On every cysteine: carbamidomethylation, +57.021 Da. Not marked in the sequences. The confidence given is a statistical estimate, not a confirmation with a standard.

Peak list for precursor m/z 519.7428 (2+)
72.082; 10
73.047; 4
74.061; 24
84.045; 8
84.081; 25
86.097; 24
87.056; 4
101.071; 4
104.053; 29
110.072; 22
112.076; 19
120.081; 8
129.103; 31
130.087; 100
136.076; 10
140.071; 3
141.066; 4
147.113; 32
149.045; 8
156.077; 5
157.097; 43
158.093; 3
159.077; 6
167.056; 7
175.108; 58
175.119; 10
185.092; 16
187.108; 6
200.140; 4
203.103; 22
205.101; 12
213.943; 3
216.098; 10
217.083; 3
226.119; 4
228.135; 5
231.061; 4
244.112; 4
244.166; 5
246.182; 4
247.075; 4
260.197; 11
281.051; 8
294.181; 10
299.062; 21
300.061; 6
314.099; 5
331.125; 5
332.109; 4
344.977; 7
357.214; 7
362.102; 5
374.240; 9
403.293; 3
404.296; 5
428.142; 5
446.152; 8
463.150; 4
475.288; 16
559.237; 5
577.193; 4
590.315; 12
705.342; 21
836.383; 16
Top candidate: TTMDDTNLK - secure
PTMs: none
Chemical formula: C41H71N11O18S
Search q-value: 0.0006
Species: Staphylococcus aureus
Observed mass: 1037.471 Da
Specificity: one end was not made by the enzyme
Stretches of unproven order: none
Explained peaks: 74.061 [a1], 84.081 [Imm-K-NH3], 86.097 [Imm-L/I], 87.056 [Imm-N], 104.053 [Imm-M], 129.103 [y1-H2O], 130.087 [y1-NH3], 147.113 [y1], 175.108 [a2], 185.092 [b2-H2O], 200.140 [int NL-CO], 203.103 [b2], 216.098 [int TN], 217.083 [int DT], 228.135 [int NL], 231.061 [int DD], 247.075 [int MD], 260.197 [y2], 314.099 [int DDT-H2O], 331.125 [int DTN], 332.109 [int DDT], 357.214 [y3-NH3], 362.102 [int MDD], 374.240 [y3], 446.152 [int DDTN], 463.150 [int TMDD], 475.288 [y4], 590.315 [y5], 705.342 [y6], 836.383 [y7]

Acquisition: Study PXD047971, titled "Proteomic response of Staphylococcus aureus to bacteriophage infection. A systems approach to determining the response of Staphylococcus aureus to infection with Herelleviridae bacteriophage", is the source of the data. The sample was obtained from Staphylococcus aureus. Sample details: strain: SA191REV (sequence type 239); material: cells; medium: LB. Enzymatic digestion was performed using trypsin. Spectrometer: Q Exactive HF.